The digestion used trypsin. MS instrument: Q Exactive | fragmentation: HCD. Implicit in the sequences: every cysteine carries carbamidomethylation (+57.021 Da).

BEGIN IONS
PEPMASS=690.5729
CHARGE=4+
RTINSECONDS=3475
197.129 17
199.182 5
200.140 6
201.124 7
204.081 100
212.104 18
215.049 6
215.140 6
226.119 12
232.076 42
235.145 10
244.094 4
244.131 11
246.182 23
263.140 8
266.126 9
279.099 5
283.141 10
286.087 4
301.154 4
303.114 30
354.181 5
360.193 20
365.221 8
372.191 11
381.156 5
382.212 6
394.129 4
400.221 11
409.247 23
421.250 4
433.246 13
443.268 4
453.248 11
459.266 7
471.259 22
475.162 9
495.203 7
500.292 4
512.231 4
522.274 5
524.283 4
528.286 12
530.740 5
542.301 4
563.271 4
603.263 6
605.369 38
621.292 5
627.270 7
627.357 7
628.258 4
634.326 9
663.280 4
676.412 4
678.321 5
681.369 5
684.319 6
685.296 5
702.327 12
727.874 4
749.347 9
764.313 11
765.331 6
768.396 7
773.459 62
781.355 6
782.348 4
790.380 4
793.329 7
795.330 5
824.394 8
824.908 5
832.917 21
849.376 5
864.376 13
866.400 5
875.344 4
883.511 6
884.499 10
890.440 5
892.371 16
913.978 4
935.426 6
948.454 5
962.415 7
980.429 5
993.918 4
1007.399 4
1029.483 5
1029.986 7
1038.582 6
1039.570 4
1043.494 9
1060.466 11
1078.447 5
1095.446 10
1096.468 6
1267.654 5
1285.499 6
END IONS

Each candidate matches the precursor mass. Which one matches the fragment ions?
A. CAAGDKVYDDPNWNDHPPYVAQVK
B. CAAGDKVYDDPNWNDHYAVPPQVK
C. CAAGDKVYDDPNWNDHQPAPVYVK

Option C. Matched ions (b and y): 14 for A, 15 for B and 19 for C.

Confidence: confident
Assignments:
* 197.129 = int PV
* 204.081 = a2
* 212.104 = int PN
* 226.119 = int QP
* 232.076 = b2
* 235.145 = int VY-CO
* 244.094 = int AGD
* 244.131 = int DK
* 246.182 = y2
* 263.140 = int VY
* 266.126 = int HQ
* 279.099 = int YD
* 301.154 = int GDK
* 303.114 = b3
* 360.193 = int PVY
* 365.221 = int PAPV
* 372.191 = int AGDK
* 381.156 = int DHQ
* 394.129 = int YDD
* 400.221 = int GDKV
* 409.247 = y3
* 459.266 = int PVYV
* 475.162 = b5
* 512.231 = int PNWN
* 528.286 = int PAPVY
* 603.263 = b6
* 605.369 = y5
* 627.357 = int PAPVYV
* 634.326 = y11++
* 676.412 = y6
* 684.319 = b7-H2O
* 685.296 = b7-NH3
* 702.327 = b7
* 764.313 = int PNWNDH
* 773.459 = y7
* 795.330 = b14-NH3++
* 824.394 = y14-NH3++
* 832.917 = y14++
* 884.499 = y8-NH3
* 890.440 = y15++
* 962.415 = b9-H2O
* 980.429 = b9
* 993.918 = b17++
* 1029.483 = y17++
* 1029.986 = y17++ isotope
* 1038.582 = y9
* 1095.446 = b10
* 1267.654 = y11